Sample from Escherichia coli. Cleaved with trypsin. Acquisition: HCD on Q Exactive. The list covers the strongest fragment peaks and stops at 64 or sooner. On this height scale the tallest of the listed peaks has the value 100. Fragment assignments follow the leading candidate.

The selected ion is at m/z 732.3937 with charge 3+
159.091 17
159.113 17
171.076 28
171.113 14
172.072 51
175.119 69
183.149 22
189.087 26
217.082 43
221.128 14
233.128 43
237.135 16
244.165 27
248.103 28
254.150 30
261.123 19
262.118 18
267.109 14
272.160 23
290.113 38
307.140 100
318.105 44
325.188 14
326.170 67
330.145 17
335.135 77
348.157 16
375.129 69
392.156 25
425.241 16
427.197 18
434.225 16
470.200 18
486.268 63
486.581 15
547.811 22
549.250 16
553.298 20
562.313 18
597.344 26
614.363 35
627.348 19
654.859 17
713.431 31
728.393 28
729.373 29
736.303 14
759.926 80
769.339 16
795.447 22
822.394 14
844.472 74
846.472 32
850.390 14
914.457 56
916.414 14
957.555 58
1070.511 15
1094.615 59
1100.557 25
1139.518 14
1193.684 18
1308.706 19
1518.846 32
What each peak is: 171.113 int(GI); 172.072 b1; 175.119 y1; 237.135 int(VH); 254.150 int(GIT-H2O); 272.160 int(GIT); 307.140 a2; 318.105 b2-NH3; 326.170 int(PID); 335.135 b2; 375.129 b3-NH3; 392.156 b3; 425.241 int(PIDV); 486.268 y4; 547.811 y9++; 597.344 y10++; 614.363 y5; 654.859 y11++; 713.431 y6; 759.926 y13++; 795.447 y14++; 844.472 y7; 957.555 y8; 1094.615 y9; 1193.684 y10; 1308.706 y11; 1518.846 y13
Call: [Carbamidomethyl]-NYGITAPIDVHLMVKPVDR (prob. 90%)
Molecular formula: C98H159N27O28S; Precursor error: +1.1 ppm; Cleavages seen: 14 of 18; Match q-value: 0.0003; Protein match: Ribulose-phosphate 3-epimerase (rpe, P0AG09); Protein's organism: Escherichia coli; Observed mass: 2194.159 Da